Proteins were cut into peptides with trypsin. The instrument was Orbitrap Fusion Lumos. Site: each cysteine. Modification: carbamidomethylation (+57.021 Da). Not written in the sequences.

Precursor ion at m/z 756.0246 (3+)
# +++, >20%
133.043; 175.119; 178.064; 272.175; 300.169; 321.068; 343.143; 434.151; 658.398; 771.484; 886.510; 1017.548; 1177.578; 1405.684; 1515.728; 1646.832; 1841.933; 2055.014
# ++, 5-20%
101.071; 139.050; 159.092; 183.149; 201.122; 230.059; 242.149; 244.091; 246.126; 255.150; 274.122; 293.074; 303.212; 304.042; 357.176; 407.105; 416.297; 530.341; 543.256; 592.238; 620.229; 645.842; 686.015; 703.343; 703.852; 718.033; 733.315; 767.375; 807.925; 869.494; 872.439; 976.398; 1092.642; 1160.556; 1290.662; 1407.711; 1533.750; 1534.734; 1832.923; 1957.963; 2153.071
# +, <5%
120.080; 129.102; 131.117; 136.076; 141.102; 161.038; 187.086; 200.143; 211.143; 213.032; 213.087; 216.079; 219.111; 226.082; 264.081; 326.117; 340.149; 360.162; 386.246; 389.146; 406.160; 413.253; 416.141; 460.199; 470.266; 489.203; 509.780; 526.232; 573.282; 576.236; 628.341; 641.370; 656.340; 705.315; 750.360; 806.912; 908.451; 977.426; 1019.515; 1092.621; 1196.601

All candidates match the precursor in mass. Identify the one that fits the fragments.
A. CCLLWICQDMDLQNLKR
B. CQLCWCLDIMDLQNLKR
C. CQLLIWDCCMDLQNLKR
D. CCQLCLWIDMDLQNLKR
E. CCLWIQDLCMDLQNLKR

Option: E; peptide: CCLWIQDLCMDLQNLKR. b and y ions that find a matching peak: 15 for A, 9 for B, 11 for C, 10 for D and 23 for E.

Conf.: 99%
Annotated peaks:
175.119,y1
303.212,y2
416.297,y3
530.341,y4
658.398,y5
771.484,y6
386.246,y6++
886.510,y7
1017.548,y8
1177.578,y9
1290.662,y10
645.842,y10++
1405.684,y11
703.343,y11++
1533.750,y12
767.375,y12++
1646.832,y13
1832.923,y14
321.068,b2
434.151,b3
620.229,b4
733.315,b5
976.398,b7
641.370,y5-NH3
1160.556,y9-NH3
1515.728,y12-H2O
908.451,y14-NH3++
416.141,b3-H2O
133.043,a1
293.074,a2
406.160,a3
592.238,a4
705.315,a5
242.149,internal-IQ
244.091,internal-QD
246.126,internal-CL-CO
272.175,internal-LW-CO
274.122,internal-CL
300.169,internal-LW
357.176,internal-IQD
389.146,internal-DLC
407.105,internal-CMD
413.253,internal-LWI
460.199,internal-CLW
543.256,internal-WIQD
573.282,internal-CLWI
101.071,Imm-Q
159.092,Imm-W